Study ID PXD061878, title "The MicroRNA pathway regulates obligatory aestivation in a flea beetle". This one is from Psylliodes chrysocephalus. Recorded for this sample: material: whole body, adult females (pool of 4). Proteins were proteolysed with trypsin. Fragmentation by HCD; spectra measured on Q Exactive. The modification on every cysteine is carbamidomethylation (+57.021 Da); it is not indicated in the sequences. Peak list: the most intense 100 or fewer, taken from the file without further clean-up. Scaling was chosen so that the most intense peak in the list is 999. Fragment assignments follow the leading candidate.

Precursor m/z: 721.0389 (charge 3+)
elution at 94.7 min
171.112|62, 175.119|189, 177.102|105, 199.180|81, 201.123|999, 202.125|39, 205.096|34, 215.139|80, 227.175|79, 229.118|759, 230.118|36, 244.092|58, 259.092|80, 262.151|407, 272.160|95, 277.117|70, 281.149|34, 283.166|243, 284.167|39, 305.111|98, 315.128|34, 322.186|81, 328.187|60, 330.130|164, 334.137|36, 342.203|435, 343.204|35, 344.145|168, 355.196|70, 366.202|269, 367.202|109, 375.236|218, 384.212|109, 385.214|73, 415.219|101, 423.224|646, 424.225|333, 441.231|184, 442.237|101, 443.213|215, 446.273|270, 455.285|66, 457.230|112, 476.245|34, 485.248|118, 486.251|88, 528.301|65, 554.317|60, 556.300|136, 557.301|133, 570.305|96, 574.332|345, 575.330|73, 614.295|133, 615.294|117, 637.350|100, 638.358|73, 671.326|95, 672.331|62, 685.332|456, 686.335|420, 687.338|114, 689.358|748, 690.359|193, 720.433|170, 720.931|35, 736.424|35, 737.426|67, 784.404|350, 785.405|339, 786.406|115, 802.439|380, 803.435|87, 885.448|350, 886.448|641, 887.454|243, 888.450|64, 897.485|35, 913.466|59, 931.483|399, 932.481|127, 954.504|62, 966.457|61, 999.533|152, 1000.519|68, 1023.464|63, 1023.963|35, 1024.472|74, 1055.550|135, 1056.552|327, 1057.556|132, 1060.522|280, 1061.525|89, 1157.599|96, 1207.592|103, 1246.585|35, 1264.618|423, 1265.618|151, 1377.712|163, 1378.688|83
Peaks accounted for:
mz,ion
175.119,y(1)+
262.151,y(2)+
375.236,y(3)+
446.273,y(4)+
574.332,y(5)+
689.358,y(6)+
802.439,y(7)+
931.483,y(8)+
1060.522,y(9)+
1207.592,y(10)+
1264.618,y(11)+
1377.712,y(12)+
229.118,b(2)+
342.203,b(3)+
455.285,b(4)+
570.305,b(5)+
685.332,b(6)+
784.404,b(7)+
897.485,b(8)+
954.504,b(9)+
913.466,y(8)-H2O+
1246.585,y(11)-H2O+
201.123,a(2)+
171.112,int. LG
177.102,int. GF-CO
199.180,int. II-CO
205.096,int. GF
227.175,int. II
244.092,int. DQ
259.092,int. EE
272.160,int. ALS
277.117,int. FE
315.128,int. DQA
328.187,int. DVL
330.130,int. DDV
334.137,int. GFE
344.145,int. LDD
443.213,int. LDDV
457.230,int. ILDD
202.125,a(2)+ isotope
343.204,b(3)+ isotope
575.330,y(5)+ isotope
690.359,y(6)+ isotope
785.405,b(7)+ isotope
786.406,b(7)+ 2nd isotope
803.435,y(7)+ isotope
932.481,y(8)+ isotope
1061.525,y(9)+ isotope
1265.618,y(11)+ isotope
Call: DIILDDVLGFEELDQALSR, 99%
Molecular formula: C95H153N23O34; Monoisotopic mass: 2160.0950 Da; Error: -0.1 ppm; Matched intensity: 58%; Bonds covered: 17 of 18; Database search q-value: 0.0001; Precursor neutral mass: 2160.095 Da; Order taken from the database: D1-I2